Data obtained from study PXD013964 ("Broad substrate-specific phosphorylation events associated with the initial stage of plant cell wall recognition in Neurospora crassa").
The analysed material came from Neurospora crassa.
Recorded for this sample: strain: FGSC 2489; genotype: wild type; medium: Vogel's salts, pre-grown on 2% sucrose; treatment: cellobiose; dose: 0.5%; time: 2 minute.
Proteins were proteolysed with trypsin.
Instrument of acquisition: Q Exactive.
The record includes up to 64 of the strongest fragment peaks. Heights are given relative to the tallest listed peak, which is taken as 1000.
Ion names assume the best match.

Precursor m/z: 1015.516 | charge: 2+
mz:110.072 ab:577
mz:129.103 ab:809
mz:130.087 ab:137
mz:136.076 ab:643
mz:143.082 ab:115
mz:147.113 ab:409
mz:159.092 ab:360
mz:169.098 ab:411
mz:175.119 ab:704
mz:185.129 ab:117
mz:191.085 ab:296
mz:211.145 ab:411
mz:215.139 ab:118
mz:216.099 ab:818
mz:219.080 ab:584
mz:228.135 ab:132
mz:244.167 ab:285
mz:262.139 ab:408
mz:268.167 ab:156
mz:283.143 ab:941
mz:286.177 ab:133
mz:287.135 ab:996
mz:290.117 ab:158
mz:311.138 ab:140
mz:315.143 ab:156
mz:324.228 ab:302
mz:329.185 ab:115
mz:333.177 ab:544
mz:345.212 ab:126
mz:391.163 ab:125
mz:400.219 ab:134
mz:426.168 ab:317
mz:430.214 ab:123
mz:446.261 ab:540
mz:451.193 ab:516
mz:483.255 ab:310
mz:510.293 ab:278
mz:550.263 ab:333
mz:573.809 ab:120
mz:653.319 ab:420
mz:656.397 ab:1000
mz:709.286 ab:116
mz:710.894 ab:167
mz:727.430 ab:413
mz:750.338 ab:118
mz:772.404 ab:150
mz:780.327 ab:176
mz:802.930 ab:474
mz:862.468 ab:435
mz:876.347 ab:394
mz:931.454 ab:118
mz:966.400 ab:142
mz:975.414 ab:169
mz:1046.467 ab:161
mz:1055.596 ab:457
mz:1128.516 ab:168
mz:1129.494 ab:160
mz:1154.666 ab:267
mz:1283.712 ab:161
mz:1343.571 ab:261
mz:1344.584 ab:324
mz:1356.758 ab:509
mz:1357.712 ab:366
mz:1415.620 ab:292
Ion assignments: {"y1": 147.113, "y2": 262.139, "y3": 333.177, "y4": 446.261, "y6": 656.397, "y7": 727.430, "y10": 1055.596, "y11": 1154.666, "y12": 1283.712, "y13++": 710.894, "y15++": 802.930, "b2": 311.138, "b3": 426.168, "b7": 876.347, "b8": 975.414, "b9": 1046.467, "y1-H2O": 129.103, "y1-NH3": 130.087, "a2": 283.143, "internal PLL": 324.228, "internal AEKA": 400.219, "internal PSHE": 451.193, "internal PLLAD": 510.293, "internal PSHEV": 550.263, "imm H": 110.072, "imm Y": 136.076}
Proposed peptides:
1) YFDPSHEVAEKAPLLADK 99%
Molecular formula: C93H140N22O29 | Intensity explained: 50% | Bond coverage: 13 of 17 | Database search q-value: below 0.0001 | From protein: Nuclear segregation protein (NCU05304, Q7S8Z6) | Position in protein: 312-329 | Precursor neutral mass: 2029.017 Da | Order not shown by the fragments: Y1-F2, P4-S5, E10-K11, P13-L14